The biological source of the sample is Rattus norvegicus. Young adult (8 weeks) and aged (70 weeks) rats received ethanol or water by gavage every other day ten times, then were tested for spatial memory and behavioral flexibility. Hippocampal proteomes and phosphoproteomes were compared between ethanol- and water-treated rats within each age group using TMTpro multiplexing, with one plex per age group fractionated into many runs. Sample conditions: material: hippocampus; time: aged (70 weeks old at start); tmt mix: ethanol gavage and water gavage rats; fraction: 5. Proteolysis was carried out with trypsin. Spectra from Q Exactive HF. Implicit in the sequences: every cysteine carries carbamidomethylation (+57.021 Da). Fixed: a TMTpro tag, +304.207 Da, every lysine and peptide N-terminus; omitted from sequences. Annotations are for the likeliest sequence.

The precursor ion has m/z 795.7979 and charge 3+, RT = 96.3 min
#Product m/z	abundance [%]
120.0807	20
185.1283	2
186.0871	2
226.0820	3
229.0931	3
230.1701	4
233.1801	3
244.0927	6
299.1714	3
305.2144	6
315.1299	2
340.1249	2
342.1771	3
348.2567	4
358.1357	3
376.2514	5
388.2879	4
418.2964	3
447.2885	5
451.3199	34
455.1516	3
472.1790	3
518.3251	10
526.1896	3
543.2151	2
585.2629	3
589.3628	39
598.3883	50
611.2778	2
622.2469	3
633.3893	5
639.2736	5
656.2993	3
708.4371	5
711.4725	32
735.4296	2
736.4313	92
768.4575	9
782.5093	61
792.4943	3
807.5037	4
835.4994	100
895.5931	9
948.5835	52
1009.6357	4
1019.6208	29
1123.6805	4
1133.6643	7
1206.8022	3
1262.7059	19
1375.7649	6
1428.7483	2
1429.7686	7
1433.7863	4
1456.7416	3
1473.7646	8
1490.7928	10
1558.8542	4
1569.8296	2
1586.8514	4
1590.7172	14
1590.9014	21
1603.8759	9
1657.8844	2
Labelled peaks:
451.3199 y1 +K
598.3883 y2 +F
711.4725 y3 +L
782.5093 y4 +A
895.5931 y5 +I
1009.6357 y6 +N
1123.6805 y7 +N
376.2514 b1 +A
447.2885 b2 +A
518.3251 b3 +A
589.3628 b4 +A
736.4313 b5 +F
835.4994 b6 +V
948.5835 b7 +L
1019.6208 b8 +A
1133.6643 b9 +N
1262.7059 b10 +E
1490.7928 b12 +NN
1603.8759 b13 +I
1473.7646 b12-17
1586.8514 b13-17
1657.8844 b14-17
348.2567 a1
708.4371 a5
807.5037 a6
185.1283 internal LA
186.0871 internal AN
226.0820 internal NE-18
229.0931 internal NN
244.0927 internal NE
299.1714 internal LAN
315.1299 internal ANE
340.1249 internal NEN-18
342.1771 internal NNI
358.1357 internal NEN
472.1790 internal NENN
120.0807 imm F
305.2144 intact tag
Likeliest peptide: AAAAFVLANENNIALFK
Conf.: secure
Theoretical neutral mass: 2384.3713 Da
Bonds covered: 16 of 16
Protein match: Ran-binding protein 6 (Ranbp6, D4A634)